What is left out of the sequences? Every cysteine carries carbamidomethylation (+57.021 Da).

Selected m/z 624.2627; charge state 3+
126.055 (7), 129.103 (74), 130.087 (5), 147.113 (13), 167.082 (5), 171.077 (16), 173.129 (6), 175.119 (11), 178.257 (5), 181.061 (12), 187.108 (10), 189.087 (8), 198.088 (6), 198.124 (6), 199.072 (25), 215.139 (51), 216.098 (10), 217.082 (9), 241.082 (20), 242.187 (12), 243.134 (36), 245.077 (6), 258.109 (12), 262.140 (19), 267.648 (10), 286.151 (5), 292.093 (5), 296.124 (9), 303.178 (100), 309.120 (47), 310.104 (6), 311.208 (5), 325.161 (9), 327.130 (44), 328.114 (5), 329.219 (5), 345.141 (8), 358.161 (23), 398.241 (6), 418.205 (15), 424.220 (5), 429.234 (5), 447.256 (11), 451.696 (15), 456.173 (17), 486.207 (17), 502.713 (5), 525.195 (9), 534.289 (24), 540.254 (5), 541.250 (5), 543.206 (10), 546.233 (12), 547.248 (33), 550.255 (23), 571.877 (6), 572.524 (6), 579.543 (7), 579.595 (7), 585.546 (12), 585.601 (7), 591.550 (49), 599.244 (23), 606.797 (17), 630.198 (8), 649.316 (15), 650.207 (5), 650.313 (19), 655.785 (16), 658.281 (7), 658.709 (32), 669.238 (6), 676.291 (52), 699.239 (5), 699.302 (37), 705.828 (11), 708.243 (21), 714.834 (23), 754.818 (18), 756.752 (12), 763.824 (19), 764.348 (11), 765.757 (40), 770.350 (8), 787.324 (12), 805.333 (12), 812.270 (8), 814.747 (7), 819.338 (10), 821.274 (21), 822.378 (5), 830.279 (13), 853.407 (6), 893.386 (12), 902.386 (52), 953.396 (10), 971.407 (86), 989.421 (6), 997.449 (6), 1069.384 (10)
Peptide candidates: {"ESQESLKS[Phospho]PEEEDQR": "secure, 99%"}
PTMs: phosphorylation on S8
Elemental formula: C71H116N21O36P
Calculated mass: 1869.7629 Da
Precursor mass error: +1.8 ppm
Protein's organism: Mus musculus
Neutral mass: 1869.766 Da
Explained peaks: y1 (175.119), a2 (189.087), int(SQ-18) (198.088), b2-18 (199.072), int(SQ) (216.098), b2 (217.082), int(LK) (242.187), int(ED) (245.077), int(QE) (258.109), y2-17 (286.151), y2 (303.178), int(SLK-18) (311.208), b3-18 (327.130), b3-17 (328.114), int(SLK) (329.219), b3 (345.141), y3 (418.205), y7(2+) (451.696), b4-18 (456.173), y8-98(2+) (486.207), b5-18 (543.206), y4 (547.248), y9-98(2+) (550.255), y9(2+) (599.244), y10-98(2+) (606.797), y11-98(2+) (650.313), y10(2+) (655.785), y5-18 (658.281), y5 (676.291), y11(2+) (699.302), y12-98(2+) (714.834), y12-18(2+) (754.818), y12(2+) (763.824), y6-18 (787.324), y6 (805.333), y13-17(2+) (819.338), y14-98(2+) (822.378), y7 (902.386), y8-98 (971.407), y8 (1069.384)

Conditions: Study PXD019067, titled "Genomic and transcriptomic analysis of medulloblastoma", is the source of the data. Sampled organism(s): Mus musculus. Sample conditions: material: cerebellar neural progenitor cells (primary culture); extract: phosphopeptides. Protease: trypsin. Spectra from LTQ Orbitrap Elite.